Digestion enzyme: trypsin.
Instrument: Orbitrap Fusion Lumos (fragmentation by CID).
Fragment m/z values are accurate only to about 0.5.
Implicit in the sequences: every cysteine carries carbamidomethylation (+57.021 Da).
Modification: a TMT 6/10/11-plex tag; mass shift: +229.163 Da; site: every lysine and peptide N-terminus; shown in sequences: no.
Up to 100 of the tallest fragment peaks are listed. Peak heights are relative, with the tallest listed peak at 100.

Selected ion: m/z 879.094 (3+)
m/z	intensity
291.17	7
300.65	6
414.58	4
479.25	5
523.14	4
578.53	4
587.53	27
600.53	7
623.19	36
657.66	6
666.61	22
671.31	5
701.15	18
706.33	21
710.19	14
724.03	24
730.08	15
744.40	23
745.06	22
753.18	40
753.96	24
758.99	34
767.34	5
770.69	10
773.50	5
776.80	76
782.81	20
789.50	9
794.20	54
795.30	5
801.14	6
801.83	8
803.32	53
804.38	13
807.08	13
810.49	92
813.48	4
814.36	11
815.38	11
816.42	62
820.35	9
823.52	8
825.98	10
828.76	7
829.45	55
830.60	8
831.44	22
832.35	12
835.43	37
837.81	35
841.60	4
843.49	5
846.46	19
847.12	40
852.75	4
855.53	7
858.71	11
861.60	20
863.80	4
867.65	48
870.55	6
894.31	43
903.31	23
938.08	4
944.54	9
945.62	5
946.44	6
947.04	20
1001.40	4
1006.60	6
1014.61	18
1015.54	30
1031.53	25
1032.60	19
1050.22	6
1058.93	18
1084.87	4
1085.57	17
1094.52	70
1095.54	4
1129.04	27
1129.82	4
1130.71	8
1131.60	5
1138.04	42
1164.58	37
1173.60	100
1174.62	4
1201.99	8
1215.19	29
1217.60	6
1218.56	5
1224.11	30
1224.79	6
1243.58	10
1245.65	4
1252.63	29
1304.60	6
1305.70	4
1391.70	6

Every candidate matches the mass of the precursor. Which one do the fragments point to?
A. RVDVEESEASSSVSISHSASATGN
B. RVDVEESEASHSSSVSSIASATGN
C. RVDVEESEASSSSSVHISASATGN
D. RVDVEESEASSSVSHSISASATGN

Choice A, RVDVEESEASSSVSISHSASATGN. The number of matched b and y ions is 29 for A, 17 for B, 21 for C and 26 for D.

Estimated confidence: 99%
Labelled peaks:
y3+	291.17
b3++	300.65
b6++	479.25
b8++	587.53
b9++	623.19
b10++	666.61
b18+++	706.33
b11++	710.19
b19+++	730.08
y8+	744.40
b12++	753.18
b20+++	758.99
b13++	803.32
y9-NH3+	814.36
b22+++	816.42
y9+	831.44
y9+ isotope	832.35
b23+++	835.43
b14++	846.46
b15++	903.31
y10+	944.54
y10+ isotope	945.62
b16++	946.44
y11+	1031.53
y11+ isotope	1032.60
b18++	1058.93
b19++	1094.52
y12+	1130.71
y12+ isotope	1131.60
b20++	1138.04
b8+	1173.60
b8+ isotope	1174.62
y13+	1217.60
y13+ isotope	1218.56
y14+	1304.60
y14+ isotope	1305.70
y15+	1391.70